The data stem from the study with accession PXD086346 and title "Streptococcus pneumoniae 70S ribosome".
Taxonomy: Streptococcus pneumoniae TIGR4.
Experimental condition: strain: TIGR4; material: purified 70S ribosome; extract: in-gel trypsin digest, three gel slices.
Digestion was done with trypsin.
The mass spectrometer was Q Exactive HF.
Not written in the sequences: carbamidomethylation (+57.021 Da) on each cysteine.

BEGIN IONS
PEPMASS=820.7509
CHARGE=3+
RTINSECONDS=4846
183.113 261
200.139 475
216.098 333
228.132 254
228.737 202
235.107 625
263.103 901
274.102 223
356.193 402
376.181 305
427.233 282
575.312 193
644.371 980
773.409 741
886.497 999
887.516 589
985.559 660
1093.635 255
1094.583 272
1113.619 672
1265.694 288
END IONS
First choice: NLQAQDYDASQIQVLEGLEAVR
Certainty: 0.90
PTMs: none; Calculated mass: 2459.2292 Da; Precursor error: +0.7 ppm; Intensity explained: 61%; Bonds covered: 8 of 21; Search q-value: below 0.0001; Protein: DNA gyrase subunit B (gyrB, P0A4L9); Protein positions: 7-28
Fragment assignments: 200.139 = a2 | 216.098 = internal SQ | 228.132 = b2 | 274.102 = internal DAS | 356.193 = b3 | 427.233 = b4 | 644.371 = y6 | 773.409 = y7 | 886.497 = y8 | 985.559 = y9 | 1113.619 = y10